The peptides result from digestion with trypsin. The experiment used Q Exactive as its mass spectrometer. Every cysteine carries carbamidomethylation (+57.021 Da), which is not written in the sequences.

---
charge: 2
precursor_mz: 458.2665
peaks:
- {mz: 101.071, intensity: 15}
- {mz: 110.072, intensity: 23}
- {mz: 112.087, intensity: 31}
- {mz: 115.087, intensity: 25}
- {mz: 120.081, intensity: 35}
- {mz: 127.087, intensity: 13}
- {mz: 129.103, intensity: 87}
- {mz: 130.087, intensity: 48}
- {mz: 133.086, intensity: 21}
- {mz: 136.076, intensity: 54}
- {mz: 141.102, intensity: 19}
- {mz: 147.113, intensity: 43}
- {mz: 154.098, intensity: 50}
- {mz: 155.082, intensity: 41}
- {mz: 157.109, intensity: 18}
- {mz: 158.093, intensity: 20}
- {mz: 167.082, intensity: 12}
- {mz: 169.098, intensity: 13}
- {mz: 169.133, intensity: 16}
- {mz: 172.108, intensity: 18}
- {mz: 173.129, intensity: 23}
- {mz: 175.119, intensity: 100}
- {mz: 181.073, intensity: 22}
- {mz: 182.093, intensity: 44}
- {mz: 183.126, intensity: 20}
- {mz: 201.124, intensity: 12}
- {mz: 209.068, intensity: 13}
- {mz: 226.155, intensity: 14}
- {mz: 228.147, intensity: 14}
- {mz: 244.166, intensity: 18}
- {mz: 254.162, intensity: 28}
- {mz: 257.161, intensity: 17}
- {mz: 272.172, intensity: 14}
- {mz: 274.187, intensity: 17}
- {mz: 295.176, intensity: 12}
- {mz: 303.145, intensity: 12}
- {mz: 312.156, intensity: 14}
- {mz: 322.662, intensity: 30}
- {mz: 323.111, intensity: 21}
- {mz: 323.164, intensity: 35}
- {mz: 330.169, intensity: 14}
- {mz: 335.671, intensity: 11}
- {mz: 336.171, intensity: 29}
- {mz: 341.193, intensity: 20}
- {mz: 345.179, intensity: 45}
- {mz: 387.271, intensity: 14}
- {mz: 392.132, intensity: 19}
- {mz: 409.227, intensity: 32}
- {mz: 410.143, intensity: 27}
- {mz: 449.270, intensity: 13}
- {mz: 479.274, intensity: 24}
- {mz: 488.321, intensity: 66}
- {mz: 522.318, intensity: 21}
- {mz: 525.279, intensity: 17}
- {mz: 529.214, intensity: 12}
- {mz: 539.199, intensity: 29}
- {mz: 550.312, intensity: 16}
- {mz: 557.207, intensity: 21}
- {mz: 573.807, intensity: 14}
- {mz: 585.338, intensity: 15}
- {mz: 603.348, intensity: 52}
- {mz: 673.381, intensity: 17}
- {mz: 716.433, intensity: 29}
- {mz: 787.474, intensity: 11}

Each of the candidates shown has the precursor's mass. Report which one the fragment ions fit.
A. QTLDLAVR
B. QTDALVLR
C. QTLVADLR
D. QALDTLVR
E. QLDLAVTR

Choice D, QALDTLVR.

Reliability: 99%
Peaks accounted for: 101.07 -> a1, 112.09 -> immonium R-NH3, 157.11 -> y1-H2O, 158.09 -> y1-NH3, 172.11 -> a2, 175.12 -> y1, 182.09 -> b2-H2O, 257.16 -> y2-NH3, 274.19 -> y2, 295.18 -> b3-H2O, 312.16 -> int. LDT-H2O, 330.17 -> int. LDT, 387.27 -> y3, 449.27 -> prec-H2O++, 488.32 -> y4, 585.34 -> y5-H2O, 603.35 -> y5, 716.43 -> y6, 787.47 -> y7